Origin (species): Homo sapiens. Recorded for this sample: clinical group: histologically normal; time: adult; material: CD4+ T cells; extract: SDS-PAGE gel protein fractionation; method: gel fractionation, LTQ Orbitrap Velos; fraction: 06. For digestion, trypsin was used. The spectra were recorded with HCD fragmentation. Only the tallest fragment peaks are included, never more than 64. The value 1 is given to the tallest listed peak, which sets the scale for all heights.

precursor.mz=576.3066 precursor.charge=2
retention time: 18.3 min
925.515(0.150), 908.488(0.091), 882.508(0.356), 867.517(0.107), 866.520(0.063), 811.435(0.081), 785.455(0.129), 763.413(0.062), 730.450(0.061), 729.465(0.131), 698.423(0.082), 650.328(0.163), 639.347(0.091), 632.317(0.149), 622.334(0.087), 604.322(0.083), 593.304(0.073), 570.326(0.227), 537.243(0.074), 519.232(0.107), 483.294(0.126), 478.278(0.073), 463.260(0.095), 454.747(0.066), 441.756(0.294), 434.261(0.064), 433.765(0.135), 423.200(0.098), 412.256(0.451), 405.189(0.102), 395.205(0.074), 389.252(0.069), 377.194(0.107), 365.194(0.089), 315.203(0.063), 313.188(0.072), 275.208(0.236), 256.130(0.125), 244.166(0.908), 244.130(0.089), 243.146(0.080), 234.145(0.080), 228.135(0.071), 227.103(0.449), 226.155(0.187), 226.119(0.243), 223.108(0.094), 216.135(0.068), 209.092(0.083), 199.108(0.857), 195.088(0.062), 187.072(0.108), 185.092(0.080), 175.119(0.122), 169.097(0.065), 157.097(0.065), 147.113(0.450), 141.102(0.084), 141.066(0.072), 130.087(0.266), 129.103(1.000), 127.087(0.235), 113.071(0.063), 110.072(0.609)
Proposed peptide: [Carbamyl]-PEPSKSAPAPK
Estimated confidence: 99%
Alternative assignments: none close
Calculated monoisotopic mass: 1150.5982 Da
Precursor error: +0.4 ppm
Share of listed intensity explained: 44%
Measured neutral mass: 1150.599 Da
Order not shown by the fragments: none
Marked peaks: 147.113 is y1; 244.166 is y2; 315.203 is y3; 412.256 is y4; 483.294 is y5; 570.326 is y6; 698.423 is y7; 785.455 is y8; 882.508 is y9; 441.756 is y9²⁺; 141.066 is b1; 129.103 is y1-H2O; 130.087 is y1-NH3; 226.155 is y2-H2O; 113.071 is a1; 256.130 is int(SAP); 313.188 is int(PSK)